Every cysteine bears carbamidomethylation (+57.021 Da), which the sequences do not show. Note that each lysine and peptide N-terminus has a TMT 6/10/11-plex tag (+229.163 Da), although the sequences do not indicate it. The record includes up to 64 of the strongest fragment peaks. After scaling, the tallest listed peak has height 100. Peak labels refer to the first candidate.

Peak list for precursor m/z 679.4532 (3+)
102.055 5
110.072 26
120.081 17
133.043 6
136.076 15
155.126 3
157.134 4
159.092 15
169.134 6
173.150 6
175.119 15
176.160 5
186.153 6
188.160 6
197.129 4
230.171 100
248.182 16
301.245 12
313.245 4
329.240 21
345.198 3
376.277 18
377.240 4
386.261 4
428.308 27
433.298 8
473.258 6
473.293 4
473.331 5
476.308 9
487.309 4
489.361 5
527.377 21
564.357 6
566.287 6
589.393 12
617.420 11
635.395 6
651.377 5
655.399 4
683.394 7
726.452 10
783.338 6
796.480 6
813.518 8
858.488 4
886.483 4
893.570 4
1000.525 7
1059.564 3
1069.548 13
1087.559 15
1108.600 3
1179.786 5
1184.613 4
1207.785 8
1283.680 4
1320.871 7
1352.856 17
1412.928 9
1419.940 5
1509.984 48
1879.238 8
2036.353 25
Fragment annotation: {"376.277": "y1 +K", "433.298": "y2 +G", "617.420": "y4 +LA", "1412.928": "y9", "1509.984": "y10 +P", "329.240": "b1 +V", "428.308": "b2 +V", "527.377": "b3 +V", "1207.785": "b7", "1320.871": "b8 +L", "1419.940": "b9 +V", "487.309": "y3-NH3", "301.245": "a1", "1179.786": "a7", "2036.353": "precursor", "893.570": "PPKELV internal", "102.055": "E immonium", "230.171": "cleaved tag"}
Ranked matches:
1. VVVPPKELVLAGK (99%)
Elemental formula: C88[13C]12H173N18[15N]3O22
Error: +0.0 ppm
Intensity explained: 49%
Bond coverage: 9 of 12
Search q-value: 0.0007
Organism: Homo sapiens
Precursor neutral mass: 2035.338 Da
Residues whose order the peaks leave open: P5-E7, L10-A11

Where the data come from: Species: Homo sapiens. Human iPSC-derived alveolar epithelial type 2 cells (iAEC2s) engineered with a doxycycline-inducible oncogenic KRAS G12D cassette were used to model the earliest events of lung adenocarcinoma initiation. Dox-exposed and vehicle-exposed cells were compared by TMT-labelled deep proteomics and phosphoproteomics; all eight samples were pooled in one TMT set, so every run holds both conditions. Conditions of this sample: strain: iPSC line with NKX2-1 GFP and SFTPC tdTomato reporters; material: iPSC-derived alveolar epithelial type 2 cells; genotype: doxycycline-inducible KRAS G12D in AAVS1; extract: whole proteome; tmt mix: doxycycline vs vehicle. Cleaved with trypsin. What were the spectra measured on? Q Exactive HF-X. These are deconvoluted peaks, so an ion of higher charge, the precursor included, can appear at its 1+ m/z.